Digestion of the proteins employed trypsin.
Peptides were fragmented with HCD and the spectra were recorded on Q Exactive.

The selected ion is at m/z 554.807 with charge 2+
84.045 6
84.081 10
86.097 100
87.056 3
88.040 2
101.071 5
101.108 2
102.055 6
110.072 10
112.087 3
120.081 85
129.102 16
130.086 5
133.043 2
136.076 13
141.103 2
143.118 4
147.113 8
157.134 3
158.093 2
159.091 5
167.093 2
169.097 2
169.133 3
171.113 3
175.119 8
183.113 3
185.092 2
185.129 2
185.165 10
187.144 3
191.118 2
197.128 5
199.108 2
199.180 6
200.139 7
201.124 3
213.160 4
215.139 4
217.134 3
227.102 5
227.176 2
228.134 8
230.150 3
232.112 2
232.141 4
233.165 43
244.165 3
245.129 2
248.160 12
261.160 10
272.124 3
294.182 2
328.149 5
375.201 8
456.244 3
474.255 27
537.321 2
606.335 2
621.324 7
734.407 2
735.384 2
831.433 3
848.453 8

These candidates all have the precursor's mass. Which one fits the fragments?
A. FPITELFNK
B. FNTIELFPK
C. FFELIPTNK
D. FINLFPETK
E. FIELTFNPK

FINLFPETK, labeled D.

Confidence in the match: very strong
Annotated peaks: 84.045 is Imm-E-H2O | 84.081 is Imm-K-NH3 | 86.097 is Imm-L/I | 87.056 is Imm-N | 101.108 is Imm-K | 102.055 is Imm-E | 120.081 is Imm-F | 129.102 is y1-H2O | 130.086 is y1-NH3 | 147.113 is y1 | 199.108 is int(PE-CO) | 200.139 is int(IN-CO) | 217.134 is int(FP-CO) | 227.102 is int(PE) | 228.134 is int(IN) | 230.150 is y2-H2O | 233.165 is a2 | 245.129 is int(FP) | 248.160 is y2 | 261.160 is b2 | 328.149 is int(PET) | 375.201 is b3 | 456.244 is y4-H2O | 474.255 is y4 | 621.324 is y5 | 734.407 is y6 | 848.453 is y7